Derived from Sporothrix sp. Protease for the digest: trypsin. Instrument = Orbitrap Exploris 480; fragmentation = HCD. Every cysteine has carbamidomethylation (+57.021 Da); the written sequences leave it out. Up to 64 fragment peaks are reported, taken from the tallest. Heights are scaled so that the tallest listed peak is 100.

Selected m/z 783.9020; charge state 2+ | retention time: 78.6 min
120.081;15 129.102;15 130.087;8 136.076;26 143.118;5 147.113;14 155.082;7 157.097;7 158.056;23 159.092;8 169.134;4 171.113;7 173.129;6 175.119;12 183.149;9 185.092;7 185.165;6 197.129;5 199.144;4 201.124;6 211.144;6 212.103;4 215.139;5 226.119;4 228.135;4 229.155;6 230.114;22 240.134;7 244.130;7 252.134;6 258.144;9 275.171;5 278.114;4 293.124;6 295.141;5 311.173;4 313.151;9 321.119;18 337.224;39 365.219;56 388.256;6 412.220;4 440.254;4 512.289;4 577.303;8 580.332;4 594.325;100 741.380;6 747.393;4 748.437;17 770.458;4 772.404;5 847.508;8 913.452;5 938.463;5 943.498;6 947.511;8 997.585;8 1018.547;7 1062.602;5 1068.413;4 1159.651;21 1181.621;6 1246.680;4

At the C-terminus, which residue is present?
Lysine (K)

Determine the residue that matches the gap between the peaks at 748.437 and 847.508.
The gap comes to 99.071. The residue that fits is valine (V), residue mass 99.068.

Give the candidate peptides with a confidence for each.
(carb)-NYSPSQVGGFVLQK, 0.90

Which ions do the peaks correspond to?
y1 at 147.113 | y2 at 275.171 | y3 at 388.256 | y7 at 748.437 | y8 at 847.508 | y10 at 1062.602 | y11 at 1159.651 | y11++ at 580.332 | y12 at 1246.680 | b1 at 158.056 | b2 at 321.119 | y1-H2O at 129.102 | y1-NH3 at 130.087 | y2-NH3 at 258.144 | a2 at 293.124 | PSQ-H2O internal at 295.141 | PSQ internal at 313.151 | PSQV internal at 412.220 | imm(F) at 120.081 | imm(Y) at 136.076

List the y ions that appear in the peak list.
y1, y2, y3, y7, y8, y10, y11 and y12.

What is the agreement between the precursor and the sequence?
Calculated m/z 783.8992 implies an error of +3.6 ppm.

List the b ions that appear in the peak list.
b1 and b2.

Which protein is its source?
Hsp70 ATPase ssc1 (SSC1, A0ABP0ALM7, Sporothrix eucalyptigena), residues 153 to 166 (not unique: other genes encoding it, 1).